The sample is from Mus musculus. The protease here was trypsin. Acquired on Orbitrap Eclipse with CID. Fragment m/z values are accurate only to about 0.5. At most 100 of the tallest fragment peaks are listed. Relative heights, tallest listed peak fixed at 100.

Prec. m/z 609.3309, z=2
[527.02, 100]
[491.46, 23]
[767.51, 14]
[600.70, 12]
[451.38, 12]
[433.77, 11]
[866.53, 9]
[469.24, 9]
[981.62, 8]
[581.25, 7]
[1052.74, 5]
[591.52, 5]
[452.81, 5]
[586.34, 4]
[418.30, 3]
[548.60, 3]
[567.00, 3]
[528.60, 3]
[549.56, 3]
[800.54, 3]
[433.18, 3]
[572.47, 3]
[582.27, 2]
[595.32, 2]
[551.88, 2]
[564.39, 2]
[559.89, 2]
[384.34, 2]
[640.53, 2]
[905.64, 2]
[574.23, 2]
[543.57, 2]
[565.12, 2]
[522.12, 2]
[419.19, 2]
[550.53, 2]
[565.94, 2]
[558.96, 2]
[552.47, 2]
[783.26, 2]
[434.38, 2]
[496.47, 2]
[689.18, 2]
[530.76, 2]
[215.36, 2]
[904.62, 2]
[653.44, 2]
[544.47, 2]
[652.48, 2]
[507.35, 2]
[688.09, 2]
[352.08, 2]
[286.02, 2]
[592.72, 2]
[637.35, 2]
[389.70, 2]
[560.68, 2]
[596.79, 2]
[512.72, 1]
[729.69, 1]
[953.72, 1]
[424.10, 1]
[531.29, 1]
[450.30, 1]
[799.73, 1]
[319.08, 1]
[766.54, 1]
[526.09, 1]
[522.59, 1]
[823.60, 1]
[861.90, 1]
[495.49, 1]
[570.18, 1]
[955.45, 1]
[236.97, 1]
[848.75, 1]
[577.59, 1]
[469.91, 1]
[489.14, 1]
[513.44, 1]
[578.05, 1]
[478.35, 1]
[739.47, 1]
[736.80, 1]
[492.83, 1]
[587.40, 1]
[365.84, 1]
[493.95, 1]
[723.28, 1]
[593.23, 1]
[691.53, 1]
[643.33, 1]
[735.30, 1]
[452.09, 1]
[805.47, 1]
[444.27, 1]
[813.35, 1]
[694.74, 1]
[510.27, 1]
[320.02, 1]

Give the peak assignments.
451.38 = y4 | 800.54 = y6 +YW | 418.30 = b1 +(+304.21)-L | 581.25 = b2 +Y | 767.51 = b3 +W | 866.53 = b4 +V | 981.62 = b5 +D | 1052.74 = b6 +A | 433.18 = y4-H2O | 600.70 = precursor-H2O 2+ | 582.27 = b2 isotope

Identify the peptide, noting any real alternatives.
(+304.21)-LYWVDAF
Reliability: 0.99

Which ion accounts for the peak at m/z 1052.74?
The annotation at m/z 1052.74 is b6, which stands for the first 6 residues (LYWVDA), charge 1+.

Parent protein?
Low-density lipoprotein receptor-related protein 2 (Lrp2, A2ARV4), residues 883 to 889; number of other genes with the same peptide: 1.